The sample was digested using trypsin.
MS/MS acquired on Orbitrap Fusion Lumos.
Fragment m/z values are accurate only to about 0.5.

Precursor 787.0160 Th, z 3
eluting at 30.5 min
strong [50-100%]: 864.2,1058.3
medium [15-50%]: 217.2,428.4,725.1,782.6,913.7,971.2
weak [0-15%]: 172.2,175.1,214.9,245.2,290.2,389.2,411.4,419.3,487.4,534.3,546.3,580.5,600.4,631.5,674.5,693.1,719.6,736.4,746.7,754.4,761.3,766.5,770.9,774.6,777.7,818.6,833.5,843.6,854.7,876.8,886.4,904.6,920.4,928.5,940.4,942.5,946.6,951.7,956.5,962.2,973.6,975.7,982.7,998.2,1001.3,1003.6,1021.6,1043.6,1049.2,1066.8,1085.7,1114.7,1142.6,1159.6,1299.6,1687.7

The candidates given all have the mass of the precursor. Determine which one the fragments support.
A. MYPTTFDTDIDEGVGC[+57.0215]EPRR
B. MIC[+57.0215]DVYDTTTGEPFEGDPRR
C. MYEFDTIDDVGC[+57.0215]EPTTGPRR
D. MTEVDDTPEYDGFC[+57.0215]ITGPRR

(B)
b and y ions matched: 5 for A, 15 for B, 5 for C and 4 for D.

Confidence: 99%
Fragment assignments:
y1 175.1
y3 2+ 214.9
a2 217.2
b2 245.2
y3-NH3 411.4
y3 428.4
y8 2+ 487.4
y10 2+ 580.5
y5 600.4
a6 754.4
b6 782.6
y16 2+ 920.4
y8-NH3 956.5
y8 973.6
b8 998.2
y18-H2O 2+ 1049.2
y18 2+ 1058.3
y19 2+ 1114.7
y10-NH3 1142.6
y10 1159.6